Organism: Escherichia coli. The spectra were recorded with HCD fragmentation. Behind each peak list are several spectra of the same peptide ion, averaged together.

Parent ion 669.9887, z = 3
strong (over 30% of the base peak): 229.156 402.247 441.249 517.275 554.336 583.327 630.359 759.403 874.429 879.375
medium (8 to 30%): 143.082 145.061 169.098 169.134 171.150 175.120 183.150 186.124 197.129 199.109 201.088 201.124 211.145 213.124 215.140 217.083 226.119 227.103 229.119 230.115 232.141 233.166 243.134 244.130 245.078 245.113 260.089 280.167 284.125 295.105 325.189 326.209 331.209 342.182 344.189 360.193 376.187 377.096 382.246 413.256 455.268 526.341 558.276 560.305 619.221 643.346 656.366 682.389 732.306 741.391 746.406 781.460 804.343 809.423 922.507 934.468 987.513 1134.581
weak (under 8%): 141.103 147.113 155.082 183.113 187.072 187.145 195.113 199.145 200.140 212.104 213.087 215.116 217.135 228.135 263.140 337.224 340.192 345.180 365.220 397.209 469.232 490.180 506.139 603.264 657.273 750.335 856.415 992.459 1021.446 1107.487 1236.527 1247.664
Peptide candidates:
1) AAPC(gsh)IIFIDEIDAVGR, probability 0.99
Explained intensity: 38%; Source protein: ATP-dependent zinc metalloprotease FtsH (ftsH, P0AAI3); Residues: 243-258; Order not fixed by the main ion series: P3-I5
Matched peaks:
175.120 → y1 +R
232.141 → y2 +G
331.209 → y3 +V
402.247 → y4 +A
517.275 → y5 +D
630.359 → y6 +I
759.403 → y7 +E
874.429 → y8 +D
987.513 → y9 +I
1134.581 → y10 +F
1247.664 → y11 +I
143.082 → b2 +AA
1021.446 → b7
215.116 → y2-NH3
741.391 → y7-H2O
856.415 → y8-H2O
228.135 → internal-AVG
376.187 → internal-FID
619.221 → internal-PC(gsh)I
732.306 → internal-PC(gsh)II
879.375 → internal-PC(gsh)IIF
992.459 → internal-PC(gsh)IIFI